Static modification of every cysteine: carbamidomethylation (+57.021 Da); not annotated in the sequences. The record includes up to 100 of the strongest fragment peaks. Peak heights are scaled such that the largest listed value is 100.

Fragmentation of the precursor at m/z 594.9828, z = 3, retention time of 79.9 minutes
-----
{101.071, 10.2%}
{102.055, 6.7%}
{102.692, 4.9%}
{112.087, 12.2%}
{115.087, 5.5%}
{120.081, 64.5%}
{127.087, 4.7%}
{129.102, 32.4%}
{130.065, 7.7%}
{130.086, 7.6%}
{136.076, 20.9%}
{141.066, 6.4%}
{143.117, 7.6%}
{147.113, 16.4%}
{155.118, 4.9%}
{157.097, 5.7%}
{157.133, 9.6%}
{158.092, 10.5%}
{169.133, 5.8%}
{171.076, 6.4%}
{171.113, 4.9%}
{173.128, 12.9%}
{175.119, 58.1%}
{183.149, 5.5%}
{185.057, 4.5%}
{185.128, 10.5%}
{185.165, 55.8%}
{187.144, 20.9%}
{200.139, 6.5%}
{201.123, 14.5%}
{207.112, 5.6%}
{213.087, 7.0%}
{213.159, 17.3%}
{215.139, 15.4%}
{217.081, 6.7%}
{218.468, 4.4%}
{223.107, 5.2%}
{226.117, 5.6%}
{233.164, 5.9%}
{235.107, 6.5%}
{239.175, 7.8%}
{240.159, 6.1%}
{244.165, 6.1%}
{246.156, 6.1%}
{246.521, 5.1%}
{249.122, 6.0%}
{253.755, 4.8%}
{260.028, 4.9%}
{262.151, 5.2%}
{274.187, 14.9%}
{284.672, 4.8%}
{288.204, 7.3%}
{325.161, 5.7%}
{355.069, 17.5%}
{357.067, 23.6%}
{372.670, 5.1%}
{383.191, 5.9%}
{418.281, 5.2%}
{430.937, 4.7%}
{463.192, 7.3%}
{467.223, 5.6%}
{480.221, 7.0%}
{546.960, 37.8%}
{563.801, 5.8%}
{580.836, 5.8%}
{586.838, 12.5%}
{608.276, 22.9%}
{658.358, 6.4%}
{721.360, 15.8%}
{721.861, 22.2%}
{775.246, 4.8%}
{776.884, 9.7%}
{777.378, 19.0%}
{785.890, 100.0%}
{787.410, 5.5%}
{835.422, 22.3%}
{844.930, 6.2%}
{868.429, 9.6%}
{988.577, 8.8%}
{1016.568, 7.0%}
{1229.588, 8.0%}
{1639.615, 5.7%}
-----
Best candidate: LVQGRPTYFLQW[Dioxidation]SR
Probability correct: 0.90
Chemical formula: C82H123N23O22; Precursor error: +3.0 ppm; Explained intensity: 49%; Backbone bonds with an ion: 10 of 13; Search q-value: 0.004; From protein: MAM and LDL-receptor class A domain-containing protein 1 (MALRD1, A0A2B4S394); Protein positions: 2144-2157; Precursor neutral mass: 1781.927 Da
Fragment matches: immonium Q = 101.071, immonium R-NH3 = 112.087, immonium F = 120.081, immonium Y = 136.076, y1-NH3 = 158.092, y1 = 175.119, a2 = 185.165, b2 = 213.159, y2 = 262.151, y3-NH3 = 463.192, y3 = 480.221, y4 = 608.276, y5 = 721.360, y11^2 = 721.861, y12-H2O^2 = 776.884, y12-NH3^2 = 777.378, y12^2 = 785.890, y13^2 = 835.422, y6 = 868.429, y9 = 1229.588

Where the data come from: Origin (species): Stylophora pistillata. Sample details: material: skeleton (cleaned skeletal powder); treatment: BS3 cross-linking; extract: EDTA-insoluble skeletal organic matrix. Protein digestion was performed with trypsin. Source instrument: Q Exactive HF.